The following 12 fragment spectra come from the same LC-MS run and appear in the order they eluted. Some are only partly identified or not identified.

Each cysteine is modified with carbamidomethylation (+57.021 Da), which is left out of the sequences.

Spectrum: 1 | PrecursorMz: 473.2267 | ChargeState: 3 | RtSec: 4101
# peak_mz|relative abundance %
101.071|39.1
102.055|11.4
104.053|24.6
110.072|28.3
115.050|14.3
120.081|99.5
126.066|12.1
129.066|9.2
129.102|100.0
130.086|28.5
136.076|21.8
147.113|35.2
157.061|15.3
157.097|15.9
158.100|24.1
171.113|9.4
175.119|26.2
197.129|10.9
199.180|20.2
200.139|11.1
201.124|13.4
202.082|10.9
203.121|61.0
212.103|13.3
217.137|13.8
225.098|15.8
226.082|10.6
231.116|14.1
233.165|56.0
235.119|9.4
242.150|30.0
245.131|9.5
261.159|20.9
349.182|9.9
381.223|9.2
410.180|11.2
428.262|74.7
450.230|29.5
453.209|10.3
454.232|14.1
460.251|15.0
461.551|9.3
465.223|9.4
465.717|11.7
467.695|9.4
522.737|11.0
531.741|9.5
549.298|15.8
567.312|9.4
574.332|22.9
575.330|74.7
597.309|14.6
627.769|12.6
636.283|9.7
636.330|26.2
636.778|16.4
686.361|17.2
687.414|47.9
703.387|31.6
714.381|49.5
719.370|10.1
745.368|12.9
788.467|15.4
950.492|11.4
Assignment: none found

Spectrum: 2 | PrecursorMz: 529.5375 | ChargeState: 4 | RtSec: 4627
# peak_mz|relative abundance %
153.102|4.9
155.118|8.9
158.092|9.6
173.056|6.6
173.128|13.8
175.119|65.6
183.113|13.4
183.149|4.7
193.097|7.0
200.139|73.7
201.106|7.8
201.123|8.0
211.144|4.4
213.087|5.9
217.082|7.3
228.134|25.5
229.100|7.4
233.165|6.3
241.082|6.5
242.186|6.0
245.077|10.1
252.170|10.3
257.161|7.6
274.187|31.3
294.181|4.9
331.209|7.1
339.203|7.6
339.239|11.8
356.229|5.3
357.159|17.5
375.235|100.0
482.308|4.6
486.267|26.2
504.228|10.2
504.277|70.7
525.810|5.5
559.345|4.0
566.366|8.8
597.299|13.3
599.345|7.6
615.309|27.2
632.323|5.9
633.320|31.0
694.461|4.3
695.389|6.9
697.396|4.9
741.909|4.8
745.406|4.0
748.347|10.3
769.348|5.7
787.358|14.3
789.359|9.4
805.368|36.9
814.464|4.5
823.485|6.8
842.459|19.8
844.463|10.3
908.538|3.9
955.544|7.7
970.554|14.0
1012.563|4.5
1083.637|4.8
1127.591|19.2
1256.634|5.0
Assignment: no reliable match

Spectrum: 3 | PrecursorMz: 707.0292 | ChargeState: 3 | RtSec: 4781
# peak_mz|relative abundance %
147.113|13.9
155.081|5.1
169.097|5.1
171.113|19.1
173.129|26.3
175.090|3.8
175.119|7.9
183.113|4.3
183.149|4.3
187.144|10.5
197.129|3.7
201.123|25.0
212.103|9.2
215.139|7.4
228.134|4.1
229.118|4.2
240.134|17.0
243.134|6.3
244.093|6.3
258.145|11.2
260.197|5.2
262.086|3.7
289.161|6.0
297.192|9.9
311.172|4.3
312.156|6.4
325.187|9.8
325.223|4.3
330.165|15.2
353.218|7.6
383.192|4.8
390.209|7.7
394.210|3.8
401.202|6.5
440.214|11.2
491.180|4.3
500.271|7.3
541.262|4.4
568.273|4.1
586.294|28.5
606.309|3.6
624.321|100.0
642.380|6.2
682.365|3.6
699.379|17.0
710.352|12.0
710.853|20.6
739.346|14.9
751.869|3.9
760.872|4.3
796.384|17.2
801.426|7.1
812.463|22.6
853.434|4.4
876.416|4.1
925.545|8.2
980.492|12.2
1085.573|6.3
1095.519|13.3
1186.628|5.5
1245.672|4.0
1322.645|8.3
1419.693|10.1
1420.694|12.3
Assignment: AVSLEVTPGGIDQIDPHTNR [99%]
Monoisotopic mass: 2118.0705 Da | Error: -2.3 ppm | Order not fixed by the main ion series: A1-V2, L4-E5, G9-I11, Q13-I14, P16-H17
Ion assignments: PG internal 155.081, b2 171.113, SL-CO internal 173.129, y1 175.119, SL-H2O internal 183.113, SL internal 201.123, PGG internal 212.103, LE-CO internal 215.139, GGI internal 228.134, EV internal 229.118, b3-H2O 240.134, LE internal 243.134, DQ internal 244.093, b3 258.145, y2 289.161, SLE-H2O internal 312.156, PGGI internal 325.187, SLE internal 330.165, b4-H2O 353.218, y3 390.209, PGGID internal 440.214, b5 500.271, PGGIDQ internal 568.273, y5-H2O 606.309, y5 624.321, y13++ 710.352, y13++ iso1 710.853, y6 739.346, y14-H2O++ 751.869, y14++ 760.872, y8 980.492, y9 1095.519, y12 1322.645, y13 1419.693, y13 iso1 1420.694

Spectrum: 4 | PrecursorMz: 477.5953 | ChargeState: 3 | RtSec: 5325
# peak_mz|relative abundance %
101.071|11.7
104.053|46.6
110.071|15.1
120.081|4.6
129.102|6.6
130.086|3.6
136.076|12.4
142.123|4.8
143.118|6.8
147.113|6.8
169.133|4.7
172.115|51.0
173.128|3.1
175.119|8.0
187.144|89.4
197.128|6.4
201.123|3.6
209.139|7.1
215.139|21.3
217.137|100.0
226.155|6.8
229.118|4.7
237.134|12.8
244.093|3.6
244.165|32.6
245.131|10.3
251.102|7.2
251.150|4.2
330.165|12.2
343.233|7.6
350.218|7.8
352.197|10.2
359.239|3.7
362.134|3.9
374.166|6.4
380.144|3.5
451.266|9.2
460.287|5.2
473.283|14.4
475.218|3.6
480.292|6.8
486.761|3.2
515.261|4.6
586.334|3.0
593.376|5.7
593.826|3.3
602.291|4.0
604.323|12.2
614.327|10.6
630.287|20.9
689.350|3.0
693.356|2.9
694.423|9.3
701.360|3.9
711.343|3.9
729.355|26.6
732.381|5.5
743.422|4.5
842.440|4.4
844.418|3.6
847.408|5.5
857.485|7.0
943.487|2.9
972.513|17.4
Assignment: not identified

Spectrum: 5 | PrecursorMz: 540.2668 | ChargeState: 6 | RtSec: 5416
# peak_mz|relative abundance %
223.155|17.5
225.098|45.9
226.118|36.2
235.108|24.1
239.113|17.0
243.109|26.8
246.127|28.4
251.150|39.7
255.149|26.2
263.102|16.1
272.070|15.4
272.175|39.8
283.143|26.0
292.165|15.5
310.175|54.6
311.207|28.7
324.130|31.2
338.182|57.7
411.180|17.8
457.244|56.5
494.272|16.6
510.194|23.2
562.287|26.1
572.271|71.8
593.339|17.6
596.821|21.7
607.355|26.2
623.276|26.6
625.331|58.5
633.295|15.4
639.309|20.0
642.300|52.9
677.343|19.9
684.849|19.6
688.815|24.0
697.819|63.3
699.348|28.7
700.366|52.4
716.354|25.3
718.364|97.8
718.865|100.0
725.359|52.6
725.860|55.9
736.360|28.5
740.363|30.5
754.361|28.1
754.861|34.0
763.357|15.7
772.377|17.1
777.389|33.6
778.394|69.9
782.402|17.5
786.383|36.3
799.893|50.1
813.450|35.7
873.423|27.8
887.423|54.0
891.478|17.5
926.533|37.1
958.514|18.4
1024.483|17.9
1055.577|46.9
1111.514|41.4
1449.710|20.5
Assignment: GGQCLHTCSLRPTGIYGEGHELIKDFYK [90%]
Monoisotopic mass: 3235.5543 Da | Error: +0.9 ppm | Order not fixed by the main ion series: G1-Q3, C4-G14, G17-E18, Y27-K28
Ion assignments: b3-H2O 225.098, b3 243.109, y2-H2O 292.165, y2 310.175, EGH internal 324.130, CLH internal 411.180, y3 457.244, y4 572.271, y9++ 596.821, y10++ 625.331, y5 700.366, y12++ 718.364, y12++ iso1 718.865, b14++ 763.357, y13++ 799.893, y6 813.450, y7 926.533, y8 1055.577
Likely interfering peptide: VGVISHIPAGISHTFSFTER, charge 4, m/z 539.54; its peaks: b6 593.339, y5 639.309, y7 887.423, y8 1024.483, y9 1111.514, y13 1449.710

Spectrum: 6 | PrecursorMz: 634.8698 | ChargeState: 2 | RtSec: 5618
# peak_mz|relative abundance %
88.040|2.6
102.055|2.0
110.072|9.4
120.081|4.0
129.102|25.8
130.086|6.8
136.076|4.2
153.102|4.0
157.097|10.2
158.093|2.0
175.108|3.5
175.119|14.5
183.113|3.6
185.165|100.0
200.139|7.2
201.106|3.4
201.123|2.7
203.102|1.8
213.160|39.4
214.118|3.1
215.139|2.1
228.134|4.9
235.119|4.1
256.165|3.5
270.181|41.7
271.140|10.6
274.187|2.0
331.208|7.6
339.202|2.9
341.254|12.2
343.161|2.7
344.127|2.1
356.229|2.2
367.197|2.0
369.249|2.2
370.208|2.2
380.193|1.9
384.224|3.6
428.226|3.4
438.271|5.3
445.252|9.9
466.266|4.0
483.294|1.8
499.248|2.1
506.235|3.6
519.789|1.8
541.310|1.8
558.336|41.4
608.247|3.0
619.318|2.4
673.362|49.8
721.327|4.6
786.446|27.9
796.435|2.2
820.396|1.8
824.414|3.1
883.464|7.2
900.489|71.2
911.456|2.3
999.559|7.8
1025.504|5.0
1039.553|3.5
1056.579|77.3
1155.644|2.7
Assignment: GVLRGLDGGLGVR [45%] or LVSKAGDNPLVR [10%]
Another sequence also explains some of the peaks.
Ion assignments for the leading candidate: imm D 88.040, a2 129.102, b2 157.097, y1-NH3 158.093, y1 175.119, GGL internal 228.134, b3 270.181, y2 274.187, y3 331.208, GLDG internal 343.161, y6-NH3 541.310, y6 558.336, y7 673.362, y8 786.446, y10 999.559

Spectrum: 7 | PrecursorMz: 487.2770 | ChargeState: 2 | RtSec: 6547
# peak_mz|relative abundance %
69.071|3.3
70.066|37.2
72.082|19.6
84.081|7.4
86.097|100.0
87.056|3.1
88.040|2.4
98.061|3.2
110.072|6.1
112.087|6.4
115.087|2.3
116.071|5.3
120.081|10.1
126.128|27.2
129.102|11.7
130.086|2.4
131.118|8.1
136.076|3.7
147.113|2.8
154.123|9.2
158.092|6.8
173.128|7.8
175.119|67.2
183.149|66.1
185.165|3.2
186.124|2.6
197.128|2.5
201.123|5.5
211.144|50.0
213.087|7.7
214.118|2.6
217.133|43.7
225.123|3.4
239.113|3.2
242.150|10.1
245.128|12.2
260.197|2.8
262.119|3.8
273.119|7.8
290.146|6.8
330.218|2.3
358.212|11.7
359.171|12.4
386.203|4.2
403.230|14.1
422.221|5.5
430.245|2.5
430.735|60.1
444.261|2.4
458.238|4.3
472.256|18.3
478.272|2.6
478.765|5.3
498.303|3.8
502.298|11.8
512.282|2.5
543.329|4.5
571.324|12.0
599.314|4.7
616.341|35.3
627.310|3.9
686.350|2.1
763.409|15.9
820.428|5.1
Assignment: unidentified

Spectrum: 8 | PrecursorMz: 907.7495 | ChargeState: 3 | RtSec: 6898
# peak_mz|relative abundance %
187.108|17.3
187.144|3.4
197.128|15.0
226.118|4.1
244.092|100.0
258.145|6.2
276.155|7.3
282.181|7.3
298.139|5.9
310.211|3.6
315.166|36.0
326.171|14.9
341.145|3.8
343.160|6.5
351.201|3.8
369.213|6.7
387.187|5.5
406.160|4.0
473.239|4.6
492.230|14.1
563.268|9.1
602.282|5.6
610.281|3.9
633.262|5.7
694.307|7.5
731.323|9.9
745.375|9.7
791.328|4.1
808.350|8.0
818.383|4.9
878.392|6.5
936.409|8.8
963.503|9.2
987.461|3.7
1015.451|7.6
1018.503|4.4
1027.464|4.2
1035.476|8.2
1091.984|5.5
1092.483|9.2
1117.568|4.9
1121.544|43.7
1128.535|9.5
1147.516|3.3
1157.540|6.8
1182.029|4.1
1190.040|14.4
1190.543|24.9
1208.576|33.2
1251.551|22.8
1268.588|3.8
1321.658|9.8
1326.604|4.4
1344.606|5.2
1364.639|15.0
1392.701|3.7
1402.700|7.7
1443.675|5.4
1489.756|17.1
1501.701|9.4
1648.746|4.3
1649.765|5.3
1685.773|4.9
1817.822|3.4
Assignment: AGDVPVEFEEFHLSEVQNMASEEK [99%]
Monoisotopic mass: 2720.2276 Da | Error: -0.3 ppm | Order not fixed by the main ion series: A1-D3, P5-V6, F8-F11, S14-E15, S21-E22, E23-K24
Ion assignments: b3 244.092, y2-H2O 258.145, y2 276.155, a4 315.166, PVE internal 326.171, b4 343.160, y3-H2O 387.187, EFE internal 406.160, PVEF internal 473.239, y4 492.230, y5 563.268, PVEFE internal 602.282, y6 694.307, PVEFEE internal 731.323, y7-NH3 791.328, y7 808.350, y8 936.409, y17++ 1027.464, y9 1035.476, y18++ 1091.984, y18++ iso1 1092.483, y20++ 1190.040, y20++ iso1 1190.543, y11 1251.551, y12 1364.639, y13 1501.701

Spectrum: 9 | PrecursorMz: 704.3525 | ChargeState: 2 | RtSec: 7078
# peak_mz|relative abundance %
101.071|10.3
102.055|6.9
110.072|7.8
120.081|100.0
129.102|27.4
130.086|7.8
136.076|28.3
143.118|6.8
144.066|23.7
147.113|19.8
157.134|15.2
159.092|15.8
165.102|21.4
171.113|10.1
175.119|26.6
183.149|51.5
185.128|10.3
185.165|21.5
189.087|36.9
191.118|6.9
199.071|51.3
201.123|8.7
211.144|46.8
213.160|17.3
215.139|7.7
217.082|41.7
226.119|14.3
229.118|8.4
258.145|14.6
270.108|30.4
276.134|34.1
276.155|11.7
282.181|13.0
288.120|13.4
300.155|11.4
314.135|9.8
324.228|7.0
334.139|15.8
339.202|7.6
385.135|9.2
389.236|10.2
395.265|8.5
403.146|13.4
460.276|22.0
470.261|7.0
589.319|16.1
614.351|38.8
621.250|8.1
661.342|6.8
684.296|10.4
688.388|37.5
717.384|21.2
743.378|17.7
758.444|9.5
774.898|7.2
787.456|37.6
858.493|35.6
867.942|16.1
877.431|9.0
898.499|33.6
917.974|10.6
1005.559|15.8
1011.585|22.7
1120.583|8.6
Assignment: DTADFAVVEALEK [99%]
Monoisotopic mass: 1406.6929 Da | Error: -1.8 ppm | Order not fixed by the main ion series: D1-T2
Ion assignments: imm E 102.055, imm F 120.081, y1-H2O 129.102, y1-NH3 130.086, AV-CO internal 143.118, y1 147.113, AL-CO internal 157.134, AV internal 171.113, AL internal 185.128, a2 189.087, b2-H2O 199.071, VE-CO internal 201.123, b2 217.082, VE internal 229.118, y2-H2O 258.145, b3-H2O 270.108, y2 276.155, b3 288.120, VEA internal 300.155, ADF internal 334.139, b4-H2O 385.135, y3 389.236, b4 403.146, y4 460.276, y5 589.319, b6 621.250, y6 688.388, y7 787.456, y8 858.493, y9 1005.559, y10 1120.583

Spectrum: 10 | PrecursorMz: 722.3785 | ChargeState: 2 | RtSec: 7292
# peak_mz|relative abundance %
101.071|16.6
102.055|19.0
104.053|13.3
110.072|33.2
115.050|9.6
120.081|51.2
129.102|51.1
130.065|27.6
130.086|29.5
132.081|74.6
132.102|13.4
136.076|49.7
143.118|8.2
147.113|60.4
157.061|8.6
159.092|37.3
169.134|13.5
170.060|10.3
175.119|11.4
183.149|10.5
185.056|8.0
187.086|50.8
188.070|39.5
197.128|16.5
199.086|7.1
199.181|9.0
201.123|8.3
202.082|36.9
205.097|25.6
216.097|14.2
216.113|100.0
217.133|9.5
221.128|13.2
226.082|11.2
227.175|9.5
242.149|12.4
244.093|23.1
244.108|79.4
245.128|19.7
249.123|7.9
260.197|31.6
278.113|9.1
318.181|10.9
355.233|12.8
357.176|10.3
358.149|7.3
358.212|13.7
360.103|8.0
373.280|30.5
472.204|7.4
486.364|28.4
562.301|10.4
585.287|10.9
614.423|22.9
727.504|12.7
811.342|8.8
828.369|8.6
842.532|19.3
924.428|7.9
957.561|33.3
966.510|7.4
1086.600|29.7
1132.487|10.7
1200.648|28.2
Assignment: GWNEDDLQLLIK [99%]
Monoisotopic mass: 1442.7405 Da | Error: +1.3 ppm | Protein's organism: Dicentrarchus labrax | Order not fixed by the main ion series: G1-W2
Ion assignments: imm Q 101.071, imm E 102.055, y1-H2O 129.102, y1-NH3 130.086, y1 147.113, imm W 159.092, a2 216.113, b2 244.108, y2 260.197, LQL internal 355.233, DLQ internal 357.176, b3 358.149, EDD internal 360.103, y3 373.280, DDLQ internal 472.204, y4 486.364, y5 614.423, y6 727.504, y7 842.532, y8 957.561, y9 1086.600, y10 1200.648

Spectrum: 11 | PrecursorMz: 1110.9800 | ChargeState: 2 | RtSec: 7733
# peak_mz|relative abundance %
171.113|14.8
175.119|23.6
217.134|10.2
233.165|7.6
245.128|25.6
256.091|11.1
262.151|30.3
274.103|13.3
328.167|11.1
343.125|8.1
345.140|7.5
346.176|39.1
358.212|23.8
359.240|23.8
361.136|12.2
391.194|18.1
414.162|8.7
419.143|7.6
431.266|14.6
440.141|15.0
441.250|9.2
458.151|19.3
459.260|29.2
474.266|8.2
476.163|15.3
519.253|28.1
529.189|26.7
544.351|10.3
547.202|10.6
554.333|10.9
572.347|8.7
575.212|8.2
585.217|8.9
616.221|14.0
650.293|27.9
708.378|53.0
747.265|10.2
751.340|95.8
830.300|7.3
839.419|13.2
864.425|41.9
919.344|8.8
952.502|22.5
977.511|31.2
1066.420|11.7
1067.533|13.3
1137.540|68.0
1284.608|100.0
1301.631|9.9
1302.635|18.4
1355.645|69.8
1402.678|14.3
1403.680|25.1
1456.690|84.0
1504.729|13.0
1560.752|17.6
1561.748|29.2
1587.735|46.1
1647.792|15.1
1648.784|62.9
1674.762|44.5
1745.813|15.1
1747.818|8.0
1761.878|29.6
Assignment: none found
Seems to contain ions of: TPFLLSGTTYADLMPHDLAR, charge 2, m/z 1110.06; its peaks: y1 175.119, b3 346.176, y3 359.240, b4 459.260, y4 474.266, b5 572.347, y6 708.378, y7 839.419, y8 952.502, y9 1067.533, y11 1301.631, y12 1402.678, y14 1560.752

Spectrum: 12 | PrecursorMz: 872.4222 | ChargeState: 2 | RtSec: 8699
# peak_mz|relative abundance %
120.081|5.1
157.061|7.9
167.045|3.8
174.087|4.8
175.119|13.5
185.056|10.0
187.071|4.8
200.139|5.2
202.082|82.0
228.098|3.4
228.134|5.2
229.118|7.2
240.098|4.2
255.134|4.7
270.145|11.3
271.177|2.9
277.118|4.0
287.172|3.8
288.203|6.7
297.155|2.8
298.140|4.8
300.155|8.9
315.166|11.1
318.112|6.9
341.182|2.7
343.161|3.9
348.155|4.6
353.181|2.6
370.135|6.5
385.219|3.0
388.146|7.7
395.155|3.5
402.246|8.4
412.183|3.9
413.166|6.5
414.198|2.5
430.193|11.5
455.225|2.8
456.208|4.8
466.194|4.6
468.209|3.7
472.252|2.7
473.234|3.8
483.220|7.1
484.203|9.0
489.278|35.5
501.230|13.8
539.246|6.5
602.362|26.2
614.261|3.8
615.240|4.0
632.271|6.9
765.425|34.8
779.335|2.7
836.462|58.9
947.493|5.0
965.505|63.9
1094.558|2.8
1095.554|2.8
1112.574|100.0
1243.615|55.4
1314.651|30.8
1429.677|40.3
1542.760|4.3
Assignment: SNIDSMFEAYIANLR [90%]
Monoisotopic mass: 1742.8298 Da | Error: +0.0 ppm | Order not fixed by the main ion series: S1-N2, S5-A12
Ion assignments: imm F 120.081, a2 174.087, y1 175.119, b2-NH3 185.056, b2 202.082, y2-NH3 271.177, a3 287.172, y2 288.203, b3-H2O 297.155, b3-NH3 298.140, b3 315.166, NID internal 343.161, FEA internal 348.155, y3-NH3 385.219, y3 402.246, b4-H2O 412.183, b4-NH3 413.166, b4 430.193, y11 1314.651, y12 1429.677, y13 1542.760

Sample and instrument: The sample under study is from Dicentrarchus labrax. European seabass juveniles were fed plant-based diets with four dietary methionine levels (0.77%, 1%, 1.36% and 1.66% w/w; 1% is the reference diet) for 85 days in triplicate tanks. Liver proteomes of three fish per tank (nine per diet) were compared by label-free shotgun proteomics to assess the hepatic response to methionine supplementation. Conditions of this sample: material: liver; time: 85 days of feeding. For digestion, trypsin was used. The data come from Q Exactive.